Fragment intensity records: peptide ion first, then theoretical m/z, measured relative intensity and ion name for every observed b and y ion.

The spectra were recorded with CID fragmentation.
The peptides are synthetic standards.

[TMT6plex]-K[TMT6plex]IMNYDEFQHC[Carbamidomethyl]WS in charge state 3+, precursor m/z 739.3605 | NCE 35
350.760	1	b2(2+)
416.280	2	b3(2+)
452.160	4	y3
473.301	2	b4(2+)
554.833	2	b5(2+)
587.428	2	b1
589.219	47	y4
612.347	90	b6(2+)
676.868	21	b7(2+)
700.512	2	b2
717.277	2	y5
750.402	14	b8(2+)
758.785	11	y11(2+)
814.431	100	b9(2+)
815.327	15	y12(2+)
864.346	2	y6
882.961	40	b10(2+)
962.976	5	b11(2+)
993.388	3	y7
1223.686	1	b6
1627.855	2	b9

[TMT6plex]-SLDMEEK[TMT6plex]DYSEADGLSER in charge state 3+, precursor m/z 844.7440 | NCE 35
317.202	2	b1
430.286	3	b2
504.278	2	y4
545.313	31	b3
561.299	61	y5
563.754	4	y10(2+)
646.352	6	b7(2+)
676.326	5	y6
703.866	68	b8(2+)
747.363	9	y7
785.397	11	b9(2+)
799.897	19	y12(2+)
805.396	11	b5
828.913	6	b10(2+)
864.418	12	y13(2+)
876.406	2	y8
893.435	16	b11(2+)
928.939	10	y14(2+)
934.439	9	b6
963.438	5	y9
986.466	100	b13(2+)
994.459	40	y15(2+)
1014.977	10	b14(2+)
1051.973	7	y16(2+)
1071.519	8	b15(2+)
1108.515	7	y17(2+)
1115.035	1	b16(2+)
1126.501	23	y10
1179.557	20	b17(2+)
1241.528	3	y11

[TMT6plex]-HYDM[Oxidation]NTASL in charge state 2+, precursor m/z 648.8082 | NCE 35
219.134	4	y2
290.171	2	y3
367.229	5	b1
396.681	4	b4(2+)
453.702	18	b5(2+)
504.226	61	b6(2+)
505.262	29	y5
539.745	100	b7(2+)
583.261	89	b8(2+)
792.355	7	b4
906.398	11	b5
930.387	4	y8
1007.445	11	b6
1078.483	14	b7

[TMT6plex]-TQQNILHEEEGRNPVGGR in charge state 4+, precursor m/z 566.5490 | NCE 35
243.145	2	y5(2+)
289.162	2	y3
331.218	3	b1
406.728	40	y8(2+)
446.217	44	y12(3+)
459.276	8	b2
471.249	11	y9(2+)
483.911	14	y13(3+)
485.283	9	y5
521.606	5	y14(3+)
532.806	11	b7(2+)
535.771	19	y10(2+)
555.623	10	b12(3+)
587.335	8	b3
593.638	9	b13(3+)
597.327	11	b8(2+)
599.326	4	y6
600.292	37	y11(2+)
659.011	3	b15(3+)
661.849	8	b9(2+)
668.821	100	y12(2+)
678.018	2	b16(3+)
697.026	4	b17(3+)
701.378	22	b4
725.363	63	y13(2+)
726.370	39	b10(2+)
781.905	8	y14(2+)
814.462	14	b5
832.931	2	b12(2+)
838.927	5	y15(2+)
927.546	11	b6

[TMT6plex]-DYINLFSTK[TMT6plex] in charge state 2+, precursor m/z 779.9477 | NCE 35
345.197	69	b1
376.276	35	y1
477.323	39	y2
508.260	75	b2
564.355	97	y3
621.345	79	b3
711.424	100	y4
735.387	70	b4
824.508	43	y5
848.472	84	b5
938.551	99	y6
995.540	63	b6
1051.635	44	y7
1082.572	20	b7
1183.620	11	b8
1214.698	44	y8

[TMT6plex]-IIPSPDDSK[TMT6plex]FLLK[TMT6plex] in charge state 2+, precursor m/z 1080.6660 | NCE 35
343.254	19	b1
376.276	8	y1
456.338	46	b2
489.360	6	y2
597.405	16	y6(2+)
602.444	3	y3
640.423	8	b4
654.918	14	y7(2+)
749.512	7	y4
760.958	10	y9(2+)
779.948	3	b10(2+)
804.474	3	y10(2+)
836.490	11	b11(2+)
852.503	64	b6
853.000	19	y11(2+)
893.032	18	b12(2+)
909.542	31	y12(2+)
967.530	53	b7
1054.562	2	b8
1106.770	3	y5
1193.802	69	y6
1308.829	30	y7
1411.820	3	b9
1423.856	2	y8
1520.909	16	y9
1558.888	4	b10
1607.941	7	y10
1671.972	8	b11
1704.994	100	y11
1785.056	12	b12
1818.078	14	y12

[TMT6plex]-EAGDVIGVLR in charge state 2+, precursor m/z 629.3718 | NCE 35
288.203	2	y2
359.213	17	b1
386.240	2	y7(2+)
387.271	2	y3
414.751	11	y8(2+)
430.250	7	b2
444.293	6	y4
487.271	4	b3
557.377	6	y5
602.298	90	b4
656.445	100	y6
701.367	25	b5
771.472	4	y7
814.451	16	b6
828.494	13	y8
871.472	29	b7
899.531	35	y9
970.541	30	b8
1083.625	18	b9

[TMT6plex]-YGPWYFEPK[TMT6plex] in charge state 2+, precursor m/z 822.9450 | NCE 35
376.276	10	y1
393.234	18	b1
450.255	14	b2
473.328	100	y2
598.321	1	y7(2+)
602.371	9	y3
626.832	1	y8(2+)
733.387	14	b4
749.440	20	y4
896.450	18	b5
912.503	13	y5
1043.519	17	b6
1098.582	3	y6
1172.561	80	b7
1195.635	16	y7
1252.656	28	y8
1269.614	2	b8